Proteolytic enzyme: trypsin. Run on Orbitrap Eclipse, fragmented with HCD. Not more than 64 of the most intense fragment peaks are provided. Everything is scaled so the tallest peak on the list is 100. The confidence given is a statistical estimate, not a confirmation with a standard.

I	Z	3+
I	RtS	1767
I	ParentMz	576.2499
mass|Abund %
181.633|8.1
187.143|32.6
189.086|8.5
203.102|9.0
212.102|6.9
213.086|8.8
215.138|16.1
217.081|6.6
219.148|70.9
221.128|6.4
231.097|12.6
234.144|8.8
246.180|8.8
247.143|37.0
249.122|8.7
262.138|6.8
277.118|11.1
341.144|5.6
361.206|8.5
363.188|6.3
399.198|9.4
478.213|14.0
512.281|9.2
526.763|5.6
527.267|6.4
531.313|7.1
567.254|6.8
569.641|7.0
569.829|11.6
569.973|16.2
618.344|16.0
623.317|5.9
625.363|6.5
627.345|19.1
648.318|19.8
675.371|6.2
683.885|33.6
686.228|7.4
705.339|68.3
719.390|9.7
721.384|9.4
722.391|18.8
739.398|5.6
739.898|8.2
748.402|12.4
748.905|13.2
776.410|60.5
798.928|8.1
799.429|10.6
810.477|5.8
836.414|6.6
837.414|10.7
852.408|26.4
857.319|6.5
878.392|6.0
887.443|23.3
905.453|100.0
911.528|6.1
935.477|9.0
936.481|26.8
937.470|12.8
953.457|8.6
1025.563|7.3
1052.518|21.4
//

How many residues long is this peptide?
17 residues.

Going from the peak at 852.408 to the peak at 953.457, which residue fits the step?
gap=101.049; residue=threonine (T); residue mass=101.048

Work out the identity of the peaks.
705.339 -> y7, 852.408 -> y8, 648.318 -> y6, 478.213 -> y4, 231.097 -> y4-NH3 2+, 234.144 -> y2, 953.457 -> y9, 189.086 -> a2, 686.228 -> b7-NH3, 217.081 -> b2, 857.319 -> b9-H2O, 363.188 -> y3

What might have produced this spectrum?
DTENGGEATFGGIDESK - 99%

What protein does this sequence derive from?
Saccharopepsin (PEP4, P07267), residues 238 to 254.

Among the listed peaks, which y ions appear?
y2, y3, y4, y6, y7, y8 and y9.

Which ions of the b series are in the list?
b2.